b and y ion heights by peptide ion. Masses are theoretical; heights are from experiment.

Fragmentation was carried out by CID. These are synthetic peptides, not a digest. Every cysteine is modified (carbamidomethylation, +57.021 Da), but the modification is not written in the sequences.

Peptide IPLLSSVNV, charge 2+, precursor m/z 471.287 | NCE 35
211.1441 ... 5 "b2+"
232.1292 ... 43 "y2+"
324.2282 ... 11 "b3+"
331.1976 ... 8 "y3+"
418.2296 ... 20 "y4+"
437.3122 ... 26 "b4+"
505.2617 ... 11 "y5+"
524.3442 ... 32 "b5+"
611.3763 ... 11 "b6+"
618.3457 ... 5 "y6+"
710.4447 ... 65 "b7+"
824.4876 ... 100 "b8+"

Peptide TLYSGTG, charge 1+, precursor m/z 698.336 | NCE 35
215.1390 ... 8 "b2+"
234.1084 ... 2 "y3+"
321.1405 ... 11 "y4+"
378.2024 ... 25 "b3+"
465.2344 ... 34 "b4+"
484.2038 ... 97 "y5+"
522.2559 ... 33 "b5+"
597.2878 ... 1 "y6+"
623.3035 ... 100 "b6+"

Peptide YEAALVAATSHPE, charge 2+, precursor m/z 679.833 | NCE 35
245.1132 ... 18 "y2+"
293.1132 ... 11 "b2+"
364.1503 ... 15 "b3+"
382.1721 ... 18 "y3+"
435.1874 ... 11 "b4+"
462.7429 ... 1 "y9++"
469.2041 ... 25 "y4+"
533.7800 ... 6 "y11++"
548.2715 ... 32 "b5+"
557.7800 ... 3 "b11++"
570.2518 ... 53 "y5+"
598.3013 ... 6 "y12++"
606.3064 ... 100 "b12++"
641.2889 ... 60 "y6+"
647.3399 ... 49 "b6+"
712.3260 ... 84 "y7+"
718.3770 ... 53 "b7+"
789.4141 ... 40 "b8+"
811.3945 ... 64 "y8+"
890.4618 ... 16 "b9+"
924.4785 ... 25 "y9+"
977.4938 ... 12 "b10+"
995.5156 ... 10 "y10+"
1066.5527 ... 22 "y11+"
1114.5527 ... 42 "b11+"
1211.6055 ... 1 "b12+"

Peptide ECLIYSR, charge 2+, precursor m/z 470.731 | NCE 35
175.1190 ... 6 "y1+"
262.1510 ... 24 "y2+"
290.0805 ... 4 "b2+"
326.1949 ... 2 "y5++"
403.1646 ... 5 "b3+"
406.2102 ... 2 "y6++"
425.2143 ... 100 "y3+"
516.2487 ... 3 "b4+"
538.2984 ... 22 "y4+"
651.3824 ... 17 "y5+"
679.3120 ... 4 "b5+"
766.3440 ... 2 "b6+"
811.4131 ... 5 "y6+"

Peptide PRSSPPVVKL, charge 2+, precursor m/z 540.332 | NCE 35
254.1611 ... 2 "b2+"
260.1969 ... 20 "y2+"
311.6690 ... 5 "b6++"
359.2653 ... 9 "y3+"
361.2032 ... 6 "b7++"
410.7374 ... 17 "b8++"
428.2252 ... 4 "b4+"
458.3337 ... 1 "y4+"
474.7849 ... 16 "b9++"
491.8058 ... 2 "y9++"
525.2780 ... 2 "b5+"
652.4392 ... 3 "y6+"
721.3992 ... 47 "b7+"
820.4676 ... 100 "b8+"
826.5033 ... 3 "y8+"
948.5625 ... 2 "b9+"

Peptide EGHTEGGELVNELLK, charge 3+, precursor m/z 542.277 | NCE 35
213.0926 ... 2 "b4++"
260.1969 ... 9 "y2+"
308.6869 ... 3 "y5++"
358.2211 ... 15 "y6++"
373.2809 ... 4 "y3+"
399.1566 ... 23 "b8++"
414.7631 ... 28 "y7++"
425.1779 ... 1 "b4+"
455.6987 ... 56 "b9++"
479.2844 ... 2 "y8++"
502.3235 ... 8 "y4+"
505.2329 ... 31 "b10++"
507.7951 ... 1 "y9++"
554.2205 ... 2 "b5+"
562.2543 ... 6 "b11++"
600.8271 ... 1 "y11++"
611.2420 ... 2 "b6+"
616.3665 ... 100 "y5+"
626.7756 ... 5 "b12++"
651.3510 ... 2 "y12++"
668.2634 ... 6 "b7+"
683.3177 ... 29 "b13++"
715.4349 ... 95 "y6+"
739.8597 ... 45 "b14++"
797.3060 ... 46 "b8+"
828.5189 ... 18 "y7+"
910.3901 ... 26 "b9+"
1009.4585 ... 2 "b10+"